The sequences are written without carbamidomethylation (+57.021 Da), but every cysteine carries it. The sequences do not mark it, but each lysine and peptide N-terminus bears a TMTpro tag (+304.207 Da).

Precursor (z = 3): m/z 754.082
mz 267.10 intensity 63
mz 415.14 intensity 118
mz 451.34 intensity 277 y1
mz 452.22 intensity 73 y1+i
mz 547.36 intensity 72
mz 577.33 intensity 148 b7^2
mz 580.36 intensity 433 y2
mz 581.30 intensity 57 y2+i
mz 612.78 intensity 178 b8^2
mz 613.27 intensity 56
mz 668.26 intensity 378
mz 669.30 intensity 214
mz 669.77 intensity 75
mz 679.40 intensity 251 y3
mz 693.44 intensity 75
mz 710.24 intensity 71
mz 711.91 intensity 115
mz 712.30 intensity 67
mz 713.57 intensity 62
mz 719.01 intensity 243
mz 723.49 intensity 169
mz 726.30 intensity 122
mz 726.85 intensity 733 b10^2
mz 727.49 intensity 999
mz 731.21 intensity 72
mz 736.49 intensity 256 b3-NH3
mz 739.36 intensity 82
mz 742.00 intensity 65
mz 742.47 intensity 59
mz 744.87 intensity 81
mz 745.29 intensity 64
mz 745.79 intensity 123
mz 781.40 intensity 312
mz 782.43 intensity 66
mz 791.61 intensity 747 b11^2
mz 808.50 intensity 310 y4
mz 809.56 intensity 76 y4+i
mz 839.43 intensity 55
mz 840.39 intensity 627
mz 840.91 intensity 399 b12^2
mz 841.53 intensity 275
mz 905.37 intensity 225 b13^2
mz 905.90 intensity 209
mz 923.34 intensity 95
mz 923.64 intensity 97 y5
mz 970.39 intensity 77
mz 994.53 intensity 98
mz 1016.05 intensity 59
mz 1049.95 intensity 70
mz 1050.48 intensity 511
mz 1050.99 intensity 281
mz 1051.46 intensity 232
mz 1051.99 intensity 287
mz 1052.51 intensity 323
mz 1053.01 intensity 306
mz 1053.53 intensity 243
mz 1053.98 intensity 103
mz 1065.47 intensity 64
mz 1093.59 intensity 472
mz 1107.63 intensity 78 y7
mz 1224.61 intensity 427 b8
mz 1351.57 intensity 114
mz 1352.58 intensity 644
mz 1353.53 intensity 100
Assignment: YRETLGEALDEVEK - 0.99
Matched intensity: 34%
Bond coverage: 7 of 13
Protein's organism: Streptomyces formicae
Observed mass: 2259.224 Da

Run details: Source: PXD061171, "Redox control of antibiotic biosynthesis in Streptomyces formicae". The sample material stems from Streptomyces formicae. The peptides result from digestion with trypsin. The fragmentation method was CID, and the measurements were made on Orbitrap Eclipse. MS2 resolution: low (0.5 m/z tolerance).